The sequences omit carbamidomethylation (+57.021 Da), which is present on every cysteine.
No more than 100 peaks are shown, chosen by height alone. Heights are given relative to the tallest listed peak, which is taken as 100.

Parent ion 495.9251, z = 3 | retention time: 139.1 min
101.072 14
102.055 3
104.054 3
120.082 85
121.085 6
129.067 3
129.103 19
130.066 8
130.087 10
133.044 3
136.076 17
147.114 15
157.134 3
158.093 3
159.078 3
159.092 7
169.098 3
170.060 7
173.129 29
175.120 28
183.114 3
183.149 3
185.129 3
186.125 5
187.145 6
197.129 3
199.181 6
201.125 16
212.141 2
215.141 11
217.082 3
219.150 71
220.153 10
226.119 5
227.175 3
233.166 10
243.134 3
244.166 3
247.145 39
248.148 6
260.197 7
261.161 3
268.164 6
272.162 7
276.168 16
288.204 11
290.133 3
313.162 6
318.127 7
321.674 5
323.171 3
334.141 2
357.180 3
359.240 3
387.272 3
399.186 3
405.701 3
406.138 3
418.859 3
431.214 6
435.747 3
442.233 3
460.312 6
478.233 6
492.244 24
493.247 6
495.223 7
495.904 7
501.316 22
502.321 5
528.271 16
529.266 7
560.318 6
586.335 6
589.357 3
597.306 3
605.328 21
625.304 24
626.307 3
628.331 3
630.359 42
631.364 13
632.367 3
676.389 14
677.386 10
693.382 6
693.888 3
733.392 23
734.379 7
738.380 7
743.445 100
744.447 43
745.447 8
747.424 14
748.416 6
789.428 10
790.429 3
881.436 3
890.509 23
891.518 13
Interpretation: WMLPPQGAISETR
Conf.: near certain, 99%
Close rivals: none
Mods: none
Calculated mass: 1484.7446 Da
Error: +6.0 ppm
Species: Homo sapiens
Measured neutral mass: 1484.753 Da
Order taken from the database: W1-M2, P5-Q6, G7-A8, S10-E11
Matched peaks: [(175.12, "y1"), (276.17, "y2"), (492.24, "y4"), (605.33, "y5"), (733.39, "y7"), (318.13, "b2"), (431.21, "b3"), (528.27, "b4"), (881.44, "b8"), (158.09, "y1-NH3"), (290.13, "a2"), (101.07, "Q immonium"), (102.06, "E immonium"), (104.05, "M immonium"), (159.09, "W immonium"), (493.25, "y4 iso1")]

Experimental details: Sample organism: Homo sapiens. The sample: material: colorectal tissue, microdissected cells (FFPE); clinical group: adenoma. Protease: trypsin. Fragmentation type: HCD.